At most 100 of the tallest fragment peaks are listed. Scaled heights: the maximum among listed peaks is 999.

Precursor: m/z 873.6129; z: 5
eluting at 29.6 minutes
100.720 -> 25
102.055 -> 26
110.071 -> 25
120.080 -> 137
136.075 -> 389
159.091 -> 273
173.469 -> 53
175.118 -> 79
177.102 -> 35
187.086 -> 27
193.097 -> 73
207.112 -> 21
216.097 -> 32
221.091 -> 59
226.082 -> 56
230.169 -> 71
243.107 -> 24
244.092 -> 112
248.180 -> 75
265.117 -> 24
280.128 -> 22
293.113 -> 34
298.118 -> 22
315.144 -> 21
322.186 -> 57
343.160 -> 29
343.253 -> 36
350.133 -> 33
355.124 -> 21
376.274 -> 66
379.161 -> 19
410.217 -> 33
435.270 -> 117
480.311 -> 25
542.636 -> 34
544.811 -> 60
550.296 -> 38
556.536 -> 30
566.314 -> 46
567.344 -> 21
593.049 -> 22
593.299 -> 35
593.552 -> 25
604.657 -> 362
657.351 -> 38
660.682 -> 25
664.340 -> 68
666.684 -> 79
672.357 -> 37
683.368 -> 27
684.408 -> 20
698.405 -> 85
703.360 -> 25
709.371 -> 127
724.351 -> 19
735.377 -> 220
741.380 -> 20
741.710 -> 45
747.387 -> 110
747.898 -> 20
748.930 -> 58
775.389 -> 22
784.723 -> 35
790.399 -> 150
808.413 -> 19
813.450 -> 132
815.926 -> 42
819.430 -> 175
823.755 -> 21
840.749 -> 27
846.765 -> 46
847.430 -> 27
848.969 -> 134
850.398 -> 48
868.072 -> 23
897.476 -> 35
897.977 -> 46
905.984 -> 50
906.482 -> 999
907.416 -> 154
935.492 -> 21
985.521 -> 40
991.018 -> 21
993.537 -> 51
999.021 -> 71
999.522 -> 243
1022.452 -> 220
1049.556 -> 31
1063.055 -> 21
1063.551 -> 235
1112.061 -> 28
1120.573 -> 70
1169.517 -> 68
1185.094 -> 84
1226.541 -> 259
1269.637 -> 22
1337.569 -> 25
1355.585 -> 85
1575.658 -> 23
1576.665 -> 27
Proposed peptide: [TMT6plex]-LHSHDIRPPITEADWQNEVSAYGYEGFDGDANDLFR (99%)
Modifications: a TMT 6/10/11-plex tag on the N-terminus
Theoretical neutral mass: 4363.0409 Da
Share of listed intensity explained: 81%
Backbone bonds with an ion: 26 of 35
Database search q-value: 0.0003
Protein match: Dolichyl-phosphate-mannose--protein mannosyltransferase (CTHT_0011540, G0S0X1)
Species: Chaetomium thermophilum
Observed mass: 4363.028 Da
Stretches of unproven order: H4-D5, I6-R7, P8-I10, V19-Y22, G23-Y24, D28-G29
Fragment assignments: {"102.055": "immonium E", "110.071": "immonium H", "120.080": "immonium F", "136.075": "immonium Y", "159.091": "immonium W", "175.118": "y1", "193.097": "YG-CO internal", "216.097": "NE-CO internal", "221.091": "YG internal", "226.082": "NE-H2O internal", "230.169": "tag ion", "243.107": "QN internal", "244.092": "NE internal", "265.117": "YE-CO internal", "293.113": "YE internal", "315.144": "WQ internal", "322.186": "y2", "343.160": "NEV internal", "343.253": "b1", "350.133": "GYE internal", "379.161": "SAYG internal", "410.217": "b5++", "435.270": "y3", "480.311": "b2", "542.636": "b12+++", "544.811": "b7++", "550.296": "y4", "566.314": "b13+++", "567.344": "b3", "604.657": "b14+++", "664.340": "y5", "666.684": "b15+++", "698.405": "b10++", "709.371": "b16+++", "735.377": "y6", "747.387": "b17+++", "748.930": "b11++", "790.399": "b18+++", "813.450": "b12++", "819.430": "b5", "848.969": "b13++", "850.398": "y7", "897.476": "b14-H2O++", "897.977": "b14-NH3++", "906.482": "b14++", "999.522": "b15++", "1022.452": "y9", "1063.551": "b16++", "1112.061": "b17-NH3++", "1120.573": "b17++", "1169.517": "y10", "1185.094": "b18++", "1226.541": "y11", "1269.637": "b20-NH3++", "1337.569": "y12-H2O", "1355.585": "y12", "1575.658": "y14", "1576.665": "y14 13C"}

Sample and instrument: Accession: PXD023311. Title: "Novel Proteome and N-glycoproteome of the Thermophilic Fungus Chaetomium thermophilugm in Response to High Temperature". Species sampled: Thermochaetoides thermophila. Recorded for this sample: strain: CGMCC 3.17990; material: mycelium; medium: CCM medium; time: 3 days growth; temperature: 30, 50 and 55 °C mixed in one TMT set; fraction: 13. Digestion enzyme: trypsin. Instrument used: Q Exactive Plus. Fragmentation used: HCD.